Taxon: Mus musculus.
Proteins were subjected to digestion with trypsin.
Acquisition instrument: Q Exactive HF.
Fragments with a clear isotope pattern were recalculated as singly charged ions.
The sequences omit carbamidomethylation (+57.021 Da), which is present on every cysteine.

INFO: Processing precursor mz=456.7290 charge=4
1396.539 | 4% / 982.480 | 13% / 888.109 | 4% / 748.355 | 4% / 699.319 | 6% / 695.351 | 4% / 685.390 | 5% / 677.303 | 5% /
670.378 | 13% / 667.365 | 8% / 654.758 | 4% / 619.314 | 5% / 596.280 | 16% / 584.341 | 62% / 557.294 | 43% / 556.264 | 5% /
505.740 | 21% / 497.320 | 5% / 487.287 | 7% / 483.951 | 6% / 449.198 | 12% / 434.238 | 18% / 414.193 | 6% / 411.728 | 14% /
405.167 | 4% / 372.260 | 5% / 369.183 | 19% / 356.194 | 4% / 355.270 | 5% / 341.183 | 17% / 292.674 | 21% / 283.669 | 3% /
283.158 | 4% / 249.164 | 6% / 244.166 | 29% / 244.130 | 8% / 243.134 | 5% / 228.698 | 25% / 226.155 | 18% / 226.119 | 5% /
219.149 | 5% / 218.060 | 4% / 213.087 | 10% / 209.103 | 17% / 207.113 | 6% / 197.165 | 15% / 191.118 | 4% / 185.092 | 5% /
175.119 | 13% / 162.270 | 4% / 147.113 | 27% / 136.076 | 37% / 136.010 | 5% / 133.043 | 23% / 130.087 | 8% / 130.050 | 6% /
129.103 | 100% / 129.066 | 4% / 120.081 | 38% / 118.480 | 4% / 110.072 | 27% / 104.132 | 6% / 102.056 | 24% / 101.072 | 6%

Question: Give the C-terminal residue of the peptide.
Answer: Lysine, symbol K.

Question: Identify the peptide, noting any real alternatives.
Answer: {"HALKN(deam)GDICETPDKPK": "fairly high"}

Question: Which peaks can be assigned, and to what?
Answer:
* 102.056 = Imm-E
* 110.072 = Imm-H
* 129.103 = y1-H2O+
* 130.087 = y1-NH3+
* 133.043 = Imm-C(cam)
* 147.113 = y1+
* 209.103 = b2+
* 226.155 = y2-H2O+
* 244.166 = y2+
* 283.158 = b5++
* 283.669 = y5-H2O++
* 292.674 = y5++
* 341.183 = internal PDK
* 369.183 = b7++
* 372.260 = y3+
* 414.193 = b11+++
* 487.287 = y4+
* 505.740 = b9++
* 584.341 = y5+
* 685.390 = y6+

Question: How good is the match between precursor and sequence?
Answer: Expected m/z 456.7294; deviation -0.8 ppm.